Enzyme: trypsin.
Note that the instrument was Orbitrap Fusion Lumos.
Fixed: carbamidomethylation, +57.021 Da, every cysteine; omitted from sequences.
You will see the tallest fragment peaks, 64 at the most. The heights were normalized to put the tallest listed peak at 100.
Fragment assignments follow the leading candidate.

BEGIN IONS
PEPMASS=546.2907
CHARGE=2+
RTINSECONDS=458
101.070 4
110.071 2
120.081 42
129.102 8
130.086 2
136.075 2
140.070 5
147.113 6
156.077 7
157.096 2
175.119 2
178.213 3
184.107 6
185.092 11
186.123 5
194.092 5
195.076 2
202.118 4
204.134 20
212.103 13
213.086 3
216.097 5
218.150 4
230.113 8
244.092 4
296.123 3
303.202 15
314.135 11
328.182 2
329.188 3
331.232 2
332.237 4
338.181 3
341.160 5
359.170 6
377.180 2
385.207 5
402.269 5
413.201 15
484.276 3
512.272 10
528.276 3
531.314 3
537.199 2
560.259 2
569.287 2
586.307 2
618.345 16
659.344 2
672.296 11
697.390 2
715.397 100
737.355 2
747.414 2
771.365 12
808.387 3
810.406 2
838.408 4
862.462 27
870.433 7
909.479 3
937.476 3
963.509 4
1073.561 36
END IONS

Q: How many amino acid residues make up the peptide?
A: The peptide has 10 residues.

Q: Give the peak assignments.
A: a1 101.070; imm(F) 120.081; y1-18 129.102; y1-17 130.086; y1 147.113; internal VG 157.096; internal PS 185.092; y2-18 186.123; a2 202.118; y2 204.134; b2-18 212.103; b2-17 213.086; b2 230.113; internal PSE-18 296.123; y3 303.202; internal PSE 314.135; b3-18 359.170; b3 377.180; internal EVVG 385.207; y4 402.269; internal PSEV 413.201; internal PSEVV 512.272; y5 531.314; y6 618.345; b6-18 672.296; y7-18 697.390; y7 715.397; b7-18 771.365; y8 862.462; b8-18 870.433; y9 963.509

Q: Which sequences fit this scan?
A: QTFPSEVVGK, 99%

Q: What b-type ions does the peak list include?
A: b2 and b3.

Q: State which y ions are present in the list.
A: y1, y2, y3, y4, y5, y6, y7, y8 and y9.

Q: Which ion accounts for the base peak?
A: m/z 715.397 is labelled y7, which refers to the last 7 residues (PSEVVGK), charge 1+.

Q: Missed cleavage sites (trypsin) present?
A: No, none.